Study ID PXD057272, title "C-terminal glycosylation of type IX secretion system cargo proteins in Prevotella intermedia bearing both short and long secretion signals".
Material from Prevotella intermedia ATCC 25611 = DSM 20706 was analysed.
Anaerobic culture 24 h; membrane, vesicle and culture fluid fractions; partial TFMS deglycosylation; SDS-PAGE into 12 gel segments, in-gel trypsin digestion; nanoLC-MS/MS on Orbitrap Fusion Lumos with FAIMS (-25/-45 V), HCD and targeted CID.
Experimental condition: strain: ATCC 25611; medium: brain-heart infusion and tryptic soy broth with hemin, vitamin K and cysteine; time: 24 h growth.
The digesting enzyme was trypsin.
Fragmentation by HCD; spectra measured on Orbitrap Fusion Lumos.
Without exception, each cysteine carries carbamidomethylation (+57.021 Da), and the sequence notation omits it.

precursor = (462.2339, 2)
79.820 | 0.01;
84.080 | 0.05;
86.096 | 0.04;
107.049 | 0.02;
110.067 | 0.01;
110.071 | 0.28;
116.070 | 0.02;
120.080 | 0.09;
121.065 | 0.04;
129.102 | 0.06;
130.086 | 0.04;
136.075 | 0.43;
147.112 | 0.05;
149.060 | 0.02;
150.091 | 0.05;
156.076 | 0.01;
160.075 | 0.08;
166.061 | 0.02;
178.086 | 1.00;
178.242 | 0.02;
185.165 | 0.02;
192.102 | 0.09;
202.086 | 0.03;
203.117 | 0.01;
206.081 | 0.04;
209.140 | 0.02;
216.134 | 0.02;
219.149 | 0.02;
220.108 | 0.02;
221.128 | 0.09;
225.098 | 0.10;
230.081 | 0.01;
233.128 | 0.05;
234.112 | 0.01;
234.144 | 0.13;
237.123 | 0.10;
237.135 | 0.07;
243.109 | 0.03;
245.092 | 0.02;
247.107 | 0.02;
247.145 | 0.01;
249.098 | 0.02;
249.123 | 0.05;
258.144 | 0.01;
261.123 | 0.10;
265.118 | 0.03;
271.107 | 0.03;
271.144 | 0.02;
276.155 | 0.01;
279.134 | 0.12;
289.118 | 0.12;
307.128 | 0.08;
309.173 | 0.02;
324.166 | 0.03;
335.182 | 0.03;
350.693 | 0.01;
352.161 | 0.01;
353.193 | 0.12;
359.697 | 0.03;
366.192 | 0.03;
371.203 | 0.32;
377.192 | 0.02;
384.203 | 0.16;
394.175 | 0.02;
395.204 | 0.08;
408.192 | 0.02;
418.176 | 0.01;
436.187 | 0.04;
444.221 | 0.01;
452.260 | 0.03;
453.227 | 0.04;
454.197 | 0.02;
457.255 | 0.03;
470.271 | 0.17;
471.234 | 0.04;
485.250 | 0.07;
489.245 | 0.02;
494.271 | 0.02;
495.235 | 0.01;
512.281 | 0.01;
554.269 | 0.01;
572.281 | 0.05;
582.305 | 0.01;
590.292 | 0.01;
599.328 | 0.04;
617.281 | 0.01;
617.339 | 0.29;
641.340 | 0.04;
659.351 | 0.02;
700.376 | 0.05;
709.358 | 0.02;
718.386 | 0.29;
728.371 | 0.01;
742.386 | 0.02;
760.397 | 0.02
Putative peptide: [Acetyl]-YTFVHSK
Probability: 0.85
Competing matches: n/a
Formula: C44H62N10O12; Precursor error: -1.8 ppm; Bond coverage: 6 of 6; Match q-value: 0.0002; Order not shown by the fragments: none
Annotation:
ion	m/z
y1+	147.112
y2+	234.144
y3+	371.203
y4+	470.271
y5+	617.339
y5++	309.173
y6+	718.386
y6++	359.697
b1+	206.081
b2+	307.128
b3+	454.197
y1-H2O+	129.102
y1-NH3+	130.086
y2-H2O+	216.134
y3-H2O+	353.193
y4-H2O+	452.260
y5-H2O+	599.328
y6-H2O+	700.376
y6-H2O++	350.693
b2-H2O+	289.118
b3-H2O+	436.187
a1+	178.086
a2+	279.134
precursor-H2O++	453.227
int VH-CO	209.140
int FV-CO	219.149
int TF-CO	221.128
int HS	225.098
int VH	237.135
int FV	247.145
int TF	249.123
int VHS	324.166
int FVH	384.203
int FVHS	471.234
int TFVH	485.250
imm(K-NH3)	84.080
imm(H)	110.071
imm(F)	120.080
imm(Y)	136.075